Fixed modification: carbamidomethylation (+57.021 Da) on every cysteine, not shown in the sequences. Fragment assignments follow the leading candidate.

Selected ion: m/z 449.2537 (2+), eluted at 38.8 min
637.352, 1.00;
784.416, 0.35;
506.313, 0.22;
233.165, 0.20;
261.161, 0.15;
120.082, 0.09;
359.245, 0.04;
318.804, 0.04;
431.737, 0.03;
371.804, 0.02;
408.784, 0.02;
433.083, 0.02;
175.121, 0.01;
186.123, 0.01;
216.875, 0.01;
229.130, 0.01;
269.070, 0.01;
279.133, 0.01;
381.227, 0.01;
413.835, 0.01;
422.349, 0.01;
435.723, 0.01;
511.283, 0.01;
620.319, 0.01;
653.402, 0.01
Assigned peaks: y1 +R (175.12); y3 +LA (359.25); y4 +F (506.31); y5 +M (637.35); y6 +F (784.42); b2 +IF (261.16); y2-NH3 (229.13); y5-NH3 (620.32); a2 (233.17); immonium F (120.08)
Putative peptide: IFMFLAR (prob. 0.99)
PTMs: none
Formula: C44H68N10O8S
Precursor error: -1.5 ppm
Matched intensity: 89%
Cleavages seen: 5 of 6
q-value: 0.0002
Residues the ladder does not order: L5-A6

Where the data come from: Sample: Actinidia chinensis. Extracellular vesicles (pollensomes) were isolated from the medium of kiwi pollen germinated in vitro and profiled by proteomics. The aim was to characterise the vesicle proteome and its markers such as ALIX homolog. Experimental condition: material: extracellular vesicles from pollen; treatment: germinated pollen; medium: germination medium (10% sucrose, boric acid, calcium nitrate). The enzyme used for digestion was trypsin. Instrument: TripleTOF 6600.